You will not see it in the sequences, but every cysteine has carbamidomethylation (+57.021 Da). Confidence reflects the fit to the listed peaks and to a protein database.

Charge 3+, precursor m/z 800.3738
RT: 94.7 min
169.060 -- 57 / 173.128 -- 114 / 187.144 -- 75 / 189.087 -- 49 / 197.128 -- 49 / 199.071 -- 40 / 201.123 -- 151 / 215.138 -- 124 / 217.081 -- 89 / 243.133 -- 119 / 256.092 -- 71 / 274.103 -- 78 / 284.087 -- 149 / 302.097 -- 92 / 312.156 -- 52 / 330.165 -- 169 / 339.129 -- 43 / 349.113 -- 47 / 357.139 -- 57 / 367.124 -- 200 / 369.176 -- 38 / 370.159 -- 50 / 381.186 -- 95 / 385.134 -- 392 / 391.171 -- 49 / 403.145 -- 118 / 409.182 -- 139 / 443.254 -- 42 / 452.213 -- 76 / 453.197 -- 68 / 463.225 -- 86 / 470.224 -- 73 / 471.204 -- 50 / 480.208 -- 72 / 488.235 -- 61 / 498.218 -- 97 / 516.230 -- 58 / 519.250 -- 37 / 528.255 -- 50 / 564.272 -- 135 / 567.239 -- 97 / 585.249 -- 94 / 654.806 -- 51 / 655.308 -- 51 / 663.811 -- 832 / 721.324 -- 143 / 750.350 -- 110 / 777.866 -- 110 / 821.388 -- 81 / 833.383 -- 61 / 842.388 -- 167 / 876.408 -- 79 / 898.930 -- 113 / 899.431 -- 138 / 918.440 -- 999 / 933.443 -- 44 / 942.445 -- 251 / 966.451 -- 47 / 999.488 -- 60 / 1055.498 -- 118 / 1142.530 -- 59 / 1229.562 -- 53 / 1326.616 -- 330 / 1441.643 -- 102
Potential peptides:
1) EGDTLSLEIDPSSHPAWTGGSSR, confident
PTMs: none
Explained intensity: 83%
Source protein: Large ribosomal subunit protein bL31 (rpmE, Q5LNE9)
Location: 31-53
Protein's organism: Ruegeria pomeroyi
Residues whose order the peaks leave open: E1-D3, G19-R23
Marked peaks:
  918.440 y9
  663.811 y13++
  385.134 b4-H2O
  1326.616 y13
  942.445 y18++
  330.165 int DTL
  842.388 y16++
  201.123 int LS
  284.087 b3-H2O
  721.324 y14++
  409.182 int PSSH
  899.431 y17++ iso1
  564.272 y6
  215.138 int TL
  243.133 int LE
  403.145 b4
  1055.498 y10
  173.128 int LS-CO
  898.930 y17++
  777.866 y15++
  750.350 y7
  1441.643 y14
  498.218 b5-H2O
  585.249 b6-H2O
  302.097 b3
  217.081 int DT
  463.225 y5
  821.388 y8
  274.103 a3
  187.144 int TL-CO
  833.383 y16-H2O++
  488.235 a5
  1142.530 y11
  516.230 b5
  169.060 b2-H2O
  1229.562 y12
  312.156 int DTL-H2O
  655.308 y13-H2O++ iso1
  654.806 y13-H2O++
  528.255 y10++
  189.087 int DT-CO
  197.128 int TL-H2O
  933.443 y18-H2O++
  199.071 int DT-H2O
  519.250 y10-H2O++

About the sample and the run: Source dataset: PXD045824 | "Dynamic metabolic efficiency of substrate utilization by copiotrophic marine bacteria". Species in the dataset: Alteromonas macleodii and Ruegeria pomeroyi DSS-3. The sample: strain: DSS-3; material: cells; medium: acetate. Enzymatic digestion was performed using trypsin. MS/MS acquired on Orbitrap Fusion.